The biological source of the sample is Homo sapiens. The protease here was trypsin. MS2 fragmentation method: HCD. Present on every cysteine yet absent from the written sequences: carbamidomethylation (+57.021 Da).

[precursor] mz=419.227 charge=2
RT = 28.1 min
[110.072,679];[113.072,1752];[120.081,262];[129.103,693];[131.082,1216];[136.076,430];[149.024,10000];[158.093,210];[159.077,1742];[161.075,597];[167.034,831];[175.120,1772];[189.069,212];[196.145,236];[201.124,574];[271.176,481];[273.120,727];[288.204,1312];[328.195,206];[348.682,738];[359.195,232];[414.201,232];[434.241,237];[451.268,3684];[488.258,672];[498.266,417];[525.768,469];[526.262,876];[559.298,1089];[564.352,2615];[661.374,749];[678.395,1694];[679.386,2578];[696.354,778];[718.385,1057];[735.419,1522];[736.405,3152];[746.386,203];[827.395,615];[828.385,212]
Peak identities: {"175.120": "y1", "288.204": "y2", "451.268": "y3", "564.352": "y4", "679.386": "y5", "736.405": "y6", "159.077": "b2", "158.093": "y1-NH3", "271.176": "y2-NH3", "434.241": "y3-NH3", "131.082": "a2", "136.076": "imm(Y)"}
What it could be:
  TGN(deam)LYLR 0.55
  TGNLYLR via the M+1 peak 0.40
The extra dalton could be deamidation or an isotope peak.
From protein: Gamma-interferon-inducible lysosomal thiol reductase (IFI30, P13284) | Observed mass: 836.439 Da